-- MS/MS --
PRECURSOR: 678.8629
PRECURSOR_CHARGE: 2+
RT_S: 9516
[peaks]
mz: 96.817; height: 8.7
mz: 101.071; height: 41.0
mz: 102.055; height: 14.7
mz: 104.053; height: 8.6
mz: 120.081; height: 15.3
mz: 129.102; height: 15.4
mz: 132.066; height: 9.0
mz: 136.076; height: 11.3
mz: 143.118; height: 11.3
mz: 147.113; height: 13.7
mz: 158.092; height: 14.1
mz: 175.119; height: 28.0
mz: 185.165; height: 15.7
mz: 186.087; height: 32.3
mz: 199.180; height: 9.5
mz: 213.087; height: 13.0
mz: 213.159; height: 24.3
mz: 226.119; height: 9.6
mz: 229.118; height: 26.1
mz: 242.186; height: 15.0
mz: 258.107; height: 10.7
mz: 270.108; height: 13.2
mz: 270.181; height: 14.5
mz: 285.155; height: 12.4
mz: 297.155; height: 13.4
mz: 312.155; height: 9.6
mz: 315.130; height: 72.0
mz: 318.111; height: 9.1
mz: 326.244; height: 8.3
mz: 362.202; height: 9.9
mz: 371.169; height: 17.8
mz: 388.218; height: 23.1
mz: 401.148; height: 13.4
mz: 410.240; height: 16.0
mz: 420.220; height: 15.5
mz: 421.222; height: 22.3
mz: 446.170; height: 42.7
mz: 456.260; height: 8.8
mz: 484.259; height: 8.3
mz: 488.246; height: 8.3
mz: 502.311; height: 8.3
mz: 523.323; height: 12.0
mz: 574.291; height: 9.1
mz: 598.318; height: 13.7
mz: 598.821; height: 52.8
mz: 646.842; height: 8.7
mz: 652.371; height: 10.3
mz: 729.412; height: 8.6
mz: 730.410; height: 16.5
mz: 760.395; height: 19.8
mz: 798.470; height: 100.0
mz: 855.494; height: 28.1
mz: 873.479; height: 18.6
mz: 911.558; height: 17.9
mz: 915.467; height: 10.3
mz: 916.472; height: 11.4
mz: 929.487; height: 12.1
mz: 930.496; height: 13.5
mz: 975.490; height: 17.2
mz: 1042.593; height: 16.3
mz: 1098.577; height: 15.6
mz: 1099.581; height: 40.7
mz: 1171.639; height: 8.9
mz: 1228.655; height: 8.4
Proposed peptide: [Carbamidomethyl]-AGEMLPQALLEK
Chance of being right: 0.90
Calculated monoisotopic mass: 1355.7119 Da
Precursor mass error: -0.5 ppm
Explained intensity: 39%
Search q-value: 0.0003
Precursor neutral mass: 1355.711 Da
Order not fixed by the main ion series: P6-E11
Fragment annotation: 798.470 y7+, 315.130 b3+, 446.170 b4+, 101.071 a1+, 186.087 b2+, 911.558 y8+, 1042.593 y9+, 410.240 internal LPQA, 129.102 y1-H2O+, 102.055 Imm-E, 158.092 a2+, 147.113 y1+, 297.155 internal PQA, 523.323 internal PQALL, 318.111 internal GEM, 1171.639 y10+, 104.053 Imm-M, 1228.655 y11+

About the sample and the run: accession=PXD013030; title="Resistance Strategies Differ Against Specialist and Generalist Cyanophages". Conditions of this sample: organism: Synechococcus; treatment: uninfected. Protein digestion was performed with trypsin. MS/MS on Q Exactive, fragmentation by HCD.